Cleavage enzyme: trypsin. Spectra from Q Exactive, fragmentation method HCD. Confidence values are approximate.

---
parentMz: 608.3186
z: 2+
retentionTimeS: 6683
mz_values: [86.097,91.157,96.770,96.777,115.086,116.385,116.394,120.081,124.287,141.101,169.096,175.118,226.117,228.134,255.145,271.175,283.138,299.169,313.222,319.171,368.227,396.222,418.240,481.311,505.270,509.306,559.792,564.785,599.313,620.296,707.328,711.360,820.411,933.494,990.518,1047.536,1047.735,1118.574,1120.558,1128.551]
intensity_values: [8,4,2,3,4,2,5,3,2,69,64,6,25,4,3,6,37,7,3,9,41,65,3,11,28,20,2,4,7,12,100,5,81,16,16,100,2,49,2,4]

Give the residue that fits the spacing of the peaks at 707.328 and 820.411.
Between the peaks lies a gap of 113.083, matching leucine or isoleucine (L/I), for which the residue mass is 113.084.

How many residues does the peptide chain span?
Its length is 13 residues.

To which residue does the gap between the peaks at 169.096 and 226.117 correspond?
Between the peaks lies a gap of 57.021, matching glycine (G), for which the residue mass is 57.021.

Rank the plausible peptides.
PAGGLISDSVGSR (99%)

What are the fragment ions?
175.12 y1 +R, 319.17 y3 +GS, 418.24 y4 +V, 505.27 y5 +S, 620.30 y6 +D, 707.33 y7 +S, 820.41 y8 +I, 933.49 y9 +L, 990.52 y10 +G, 1047.54 y11 +G, 1118.57 y12 +A, 559.79 y12^2, 169.10 b2 +PA, 226.12 b3 +G, 283.14 b4 +G, 396.22 b5 +L, 509.31 b6 +I, 711.36 b8 +SD, 141.10 a2, 255.15 a4, 368.23 a5, 481.31 a6, 599.31 p-H2O^2, 228.13 internal GGL, 299.17 internal AGGL, 86.10 imm. L/I

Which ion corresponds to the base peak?
The ion observed at m/z 707.328 is y7. It represents the last 7 residues (SDSVGSR), charge 1+.

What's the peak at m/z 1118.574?
m/z 1118.574 is y12: the last 12 residues (AGGLISDSVGSR), charge 1+.